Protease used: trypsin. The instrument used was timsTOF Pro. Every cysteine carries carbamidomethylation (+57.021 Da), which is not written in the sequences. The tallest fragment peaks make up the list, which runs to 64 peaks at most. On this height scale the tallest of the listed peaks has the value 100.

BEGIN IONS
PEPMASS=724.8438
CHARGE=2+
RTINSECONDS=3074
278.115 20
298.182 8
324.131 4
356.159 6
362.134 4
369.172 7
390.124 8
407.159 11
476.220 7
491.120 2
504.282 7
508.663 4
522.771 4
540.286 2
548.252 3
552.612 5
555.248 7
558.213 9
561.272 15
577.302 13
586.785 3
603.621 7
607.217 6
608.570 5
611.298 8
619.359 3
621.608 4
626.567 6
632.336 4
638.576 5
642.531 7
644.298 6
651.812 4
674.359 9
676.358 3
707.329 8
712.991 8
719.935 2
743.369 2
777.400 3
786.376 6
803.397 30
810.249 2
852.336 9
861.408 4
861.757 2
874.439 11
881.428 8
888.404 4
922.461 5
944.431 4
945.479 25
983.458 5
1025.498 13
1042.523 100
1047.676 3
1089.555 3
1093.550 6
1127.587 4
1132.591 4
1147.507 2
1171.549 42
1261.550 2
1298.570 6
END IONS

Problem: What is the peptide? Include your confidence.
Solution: YNEPAAELAWER
Reliability: high
Alternative assignments: n/a

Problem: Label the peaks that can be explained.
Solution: 561.272 = y4, 674.359 = y5 +L, 803.397 = y6 +E, 874.439 = y7 +A, 945.479 = y8 +A, 1042.523 = y9 +P, 278.115 = b2 +YN, 407.159 = b3 +E, 888.404 = b8, 786.376 = y6-NH3, 1025.498 = y9-NH3, 390.124 = b3-NH3, 558.213 = b5-NH3, 369.172 = EPAA internal

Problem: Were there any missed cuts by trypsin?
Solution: None were missed.

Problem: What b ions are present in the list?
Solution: b2, b3 and b8.

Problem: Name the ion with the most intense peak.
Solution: m/z 1042.523 represents y9, namely the last 9 residues (PAAELAWER), charge 1+.